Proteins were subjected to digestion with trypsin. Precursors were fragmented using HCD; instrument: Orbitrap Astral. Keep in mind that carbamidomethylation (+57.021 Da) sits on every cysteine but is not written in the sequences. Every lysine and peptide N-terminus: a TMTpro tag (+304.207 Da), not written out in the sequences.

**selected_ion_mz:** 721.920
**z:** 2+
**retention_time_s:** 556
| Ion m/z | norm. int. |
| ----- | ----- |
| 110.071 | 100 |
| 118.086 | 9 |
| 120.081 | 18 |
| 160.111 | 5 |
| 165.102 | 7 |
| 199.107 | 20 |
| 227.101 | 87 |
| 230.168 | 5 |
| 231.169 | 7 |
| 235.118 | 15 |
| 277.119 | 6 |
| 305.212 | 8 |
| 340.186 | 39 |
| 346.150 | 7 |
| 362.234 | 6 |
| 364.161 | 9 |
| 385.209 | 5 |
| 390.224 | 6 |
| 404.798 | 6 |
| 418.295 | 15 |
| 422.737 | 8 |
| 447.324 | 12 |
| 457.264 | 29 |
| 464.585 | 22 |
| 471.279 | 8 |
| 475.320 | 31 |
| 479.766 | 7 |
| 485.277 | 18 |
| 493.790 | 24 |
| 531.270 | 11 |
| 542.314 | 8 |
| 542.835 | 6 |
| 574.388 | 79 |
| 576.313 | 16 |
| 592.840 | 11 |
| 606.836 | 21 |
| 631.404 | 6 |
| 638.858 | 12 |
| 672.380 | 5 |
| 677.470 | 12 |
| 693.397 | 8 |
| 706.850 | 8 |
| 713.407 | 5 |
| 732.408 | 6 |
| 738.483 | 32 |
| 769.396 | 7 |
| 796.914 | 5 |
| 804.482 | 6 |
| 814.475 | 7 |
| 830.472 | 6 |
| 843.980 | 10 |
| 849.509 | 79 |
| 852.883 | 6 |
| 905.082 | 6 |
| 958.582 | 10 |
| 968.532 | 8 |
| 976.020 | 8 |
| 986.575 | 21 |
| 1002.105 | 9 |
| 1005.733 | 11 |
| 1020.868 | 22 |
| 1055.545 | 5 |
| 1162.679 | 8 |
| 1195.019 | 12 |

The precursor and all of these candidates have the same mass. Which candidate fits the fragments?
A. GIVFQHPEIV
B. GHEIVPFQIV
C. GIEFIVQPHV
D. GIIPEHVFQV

The answer is A. Matched b and y ions per candidate: 12 for A, 4 for B, 4 for C and 4 for D.

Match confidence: almost certain
Fragment ions:
110.071,immonium H
118.086,y1
120.081,immonium F
199.107,internal PE-CO
227.101,internal PE
231.169,y2
235.118,internal HP
305.212,whole tag
340.186,internal PEI
346.150,internal HPE-H2O
362.234,b1
364.161,internal HPE
447.324,a2
457.264,y4
475.320,b2
485.277,b6-NH3++
493.790,b6++
542.314,b7++
574.388,b3
576.313,y5-H2O
606.836,b8++
713.407,precursor-NH3++
849.509,b5
958.582,a6
968.532,y8
986.575,b6